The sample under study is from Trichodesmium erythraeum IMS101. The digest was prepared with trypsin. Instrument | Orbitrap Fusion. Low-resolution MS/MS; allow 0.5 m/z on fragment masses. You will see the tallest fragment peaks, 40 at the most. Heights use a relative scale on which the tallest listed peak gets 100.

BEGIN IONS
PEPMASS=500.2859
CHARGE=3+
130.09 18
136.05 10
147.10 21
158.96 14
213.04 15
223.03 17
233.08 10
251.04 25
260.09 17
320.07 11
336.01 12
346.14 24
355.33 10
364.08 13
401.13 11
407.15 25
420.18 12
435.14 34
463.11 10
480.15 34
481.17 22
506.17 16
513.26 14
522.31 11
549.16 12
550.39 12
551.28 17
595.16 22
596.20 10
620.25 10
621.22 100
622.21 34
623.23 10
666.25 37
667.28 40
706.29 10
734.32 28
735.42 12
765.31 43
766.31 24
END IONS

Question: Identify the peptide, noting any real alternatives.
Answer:
- HLLWALVADYGLK - 99%

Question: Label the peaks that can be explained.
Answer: 136.05 immonium Y | 147.10 y1 | 158.96 immonium W | 223.03 a2 | 233.08 b2-H2O | 251.04 b2 | 260.09 y2 | 346.14 b3-H2O | 364.08 b3 | 463.11 y4-NH3 | 480.15 y4 | 595.16 y5 | 596.20 y5 isotope | 620.25 b11++ | 621.22 b5 | 622.21 b5 isotope | 666.25 y6 | 734.32 b6 | 735.42 b6 isotope | 765.31 y7 | 766.31 y7 isotope

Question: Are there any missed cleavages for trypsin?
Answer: None.